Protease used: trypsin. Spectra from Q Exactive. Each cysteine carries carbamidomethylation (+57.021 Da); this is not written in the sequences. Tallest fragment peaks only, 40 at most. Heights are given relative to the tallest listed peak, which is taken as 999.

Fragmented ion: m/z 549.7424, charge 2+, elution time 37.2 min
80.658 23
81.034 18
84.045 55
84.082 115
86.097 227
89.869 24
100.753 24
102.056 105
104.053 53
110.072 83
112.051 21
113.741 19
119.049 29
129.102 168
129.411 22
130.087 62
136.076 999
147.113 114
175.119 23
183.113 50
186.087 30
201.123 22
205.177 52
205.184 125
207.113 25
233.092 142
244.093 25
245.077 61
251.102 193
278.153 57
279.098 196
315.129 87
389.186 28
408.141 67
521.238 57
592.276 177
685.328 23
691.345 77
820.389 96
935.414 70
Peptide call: YDEVANEMK
ID confidence: 0.99
Modified residues: none
Elemental formula: C46H71N11O18S
Theoretical neutral mass: 1097.4699 Da
Error: +0.3 ppm
Matched intensity: 75%
Observed mass: 1097.470 Da
Peak annotations:
80.658 23 ?
81.034 18 ?
84.045 55 E-H2O immonium
84.082 115 K-NH3 immonium
86.097 227 ?
89.869 24 ?
100.753 24 ?
102.056 105 E immonium
104.053 53 M immonium
110.072 83 ?
112.051 21 ?
113.741 19 ?
119.049 29 ?
129.102 168 y1-H2O
129.411 22 ?
130.087 62 y1-NH3
136.076 999 Y immonium
147.113 114 y1
175.119 23 ?
183.113 50 ?
186.087 30 AN internal
201.123 22 ?
205.177 52 ?
205.184 125 ?
207.113 25 ?
233.092 142 ?
244.093 25 NE internal
245.077 61 DE internal
251.102 193 a2
278.153 57 y2
279.098 196 b2
315.129 87 ANE internal
389.186 28 y3-H2O
408.141 67 b3
521.238 57 y4
592.276 177 y5
685.328 23 ?
691.345 77 y6
820.389 96 y7
935.414 70 y8